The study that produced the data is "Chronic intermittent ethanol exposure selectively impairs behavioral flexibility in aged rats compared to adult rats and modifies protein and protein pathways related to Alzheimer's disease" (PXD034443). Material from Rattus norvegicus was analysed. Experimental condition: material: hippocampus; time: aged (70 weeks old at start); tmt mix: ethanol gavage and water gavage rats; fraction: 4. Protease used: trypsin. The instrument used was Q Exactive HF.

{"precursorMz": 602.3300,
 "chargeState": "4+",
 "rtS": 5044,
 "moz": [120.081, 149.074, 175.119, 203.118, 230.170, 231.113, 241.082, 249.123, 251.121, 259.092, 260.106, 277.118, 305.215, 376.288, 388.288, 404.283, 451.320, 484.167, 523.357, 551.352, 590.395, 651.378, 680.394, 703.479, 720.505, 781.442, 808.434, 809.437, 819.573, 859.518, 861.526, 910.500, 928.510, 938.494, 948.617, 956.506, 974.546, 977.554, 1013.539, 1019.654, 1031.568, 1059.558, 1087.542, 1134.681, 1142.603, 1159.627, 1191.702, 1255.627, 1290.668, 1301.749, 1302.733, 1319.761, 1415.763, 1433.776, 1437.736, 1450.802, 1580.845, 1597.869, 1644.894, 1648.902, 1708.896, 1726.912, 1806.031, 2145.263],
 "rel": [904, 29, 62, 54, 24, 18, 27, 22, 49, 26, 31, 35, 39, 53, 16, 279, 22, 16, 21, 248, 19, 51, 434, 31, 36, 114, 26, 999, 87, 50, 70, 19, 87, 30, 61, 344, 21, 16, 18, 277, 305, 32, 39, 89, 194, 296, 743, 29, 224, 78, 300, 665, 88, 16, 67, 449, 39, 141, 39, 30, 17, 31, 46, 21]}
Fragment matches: y1 = 175.119 | y3 = 720.505 | y4 = 819.573 | y5 = 948.617 | y6 = 1019.654 | y7 = 1134.681 | y8 = 1191.702 | y9 = 1319.761 | y10 = 1450.802 | y11 = 1597.869 | y12 = 1726.912 | b1 = 404.283 | b2 = 551.352 | b3 = 680.394 | b4 = 809.437 | b5 = 956.506 | b6 = 1087.542 | y2-NH3 = 590.395 | y3-NH3 = 703.479 | y9-H2O = 1301.749 | y9-NH3 = 1302.733 | y9-H2O++ = 651.378 | y10-NH3 = 1433.776 | y11-NH3 = 1580.845 | y12-H2O = 1708.896 | b5-H2O = 938.494 | a1 = 376.288 | a2 = 523.357 | a4 = 781.442 | a5 = 928.510 | internal-EE-H2O = 241.082 | internal-FE-CO = 249.123 | internal-EE = 259.092 | internal-MQ = 260.106 | internal-FE = 277.118 | immonium F = 120.081 | cleaved tag = 305.215
Interpretation: [+304.2071]-VFEEFMQGDAEVLK[+304.2071]R (near certain, 99%)
Modifications: a TMTpro tag on the N-terminus and a TMTpro tag on K14; Precursor error: -0.0 ppm; Explained intensity: 79%; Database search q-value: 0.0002; From protein: Inositol-trisphosphate 3-kinase A (Itpka, P17105); Species: Rattus norvegicus; Precursor neutral mass: 2405.291 Da; Stretches of unproven order: L13-K14